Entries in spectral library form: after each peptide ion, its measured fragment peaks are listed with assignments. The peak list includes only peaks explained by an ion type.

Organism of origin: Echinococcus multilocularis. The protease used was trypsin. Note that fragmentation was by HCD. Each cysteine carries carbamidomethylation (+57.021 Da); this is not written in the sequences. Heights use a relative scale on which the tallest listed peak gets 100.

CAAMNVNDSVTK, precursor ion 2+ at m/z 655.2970
104.053 : 15 <imm(M)>
129.102 : 34 <y1-H2O>
130.086 : 15 <y1-NH3>
133.043 : 25 <a1>
147.113 : 22 <y1>
186.123 : 4 <int NV-CO>
201.122 : 3 <int VT>
204.080 : 89 <a2>
214.118 : 4 <int NV>
230.079 : 3 <int ND>
230.150 : 4 <y2-H2O>
232.075 : 63 <b2>
246.091 : 6 <int MN>
248.160 : 17 <y2>
303.112 : 100 <b3>
317.128 : 4 <int AMN>
347.229 : 5 <y3>
434.151 : 4 <b4>
434.260 : 20 <y4>
443.189 : 3 <int NVND>
531.167 : 4 <b5-NH3>
549.287 : 11 <y5>
646.298 : 8 <precursor-H2O^2>
663.329 : 25 <y6>
762.400 : 14 <y7>
858.432 : 3 <y8-H2O>
859.414 : 6 <y8-NH3>
876.443 : 30 <y8>
1007.483 : 24 <y9>
1078.520 : 32 <y10>
Posterior probability: 0.99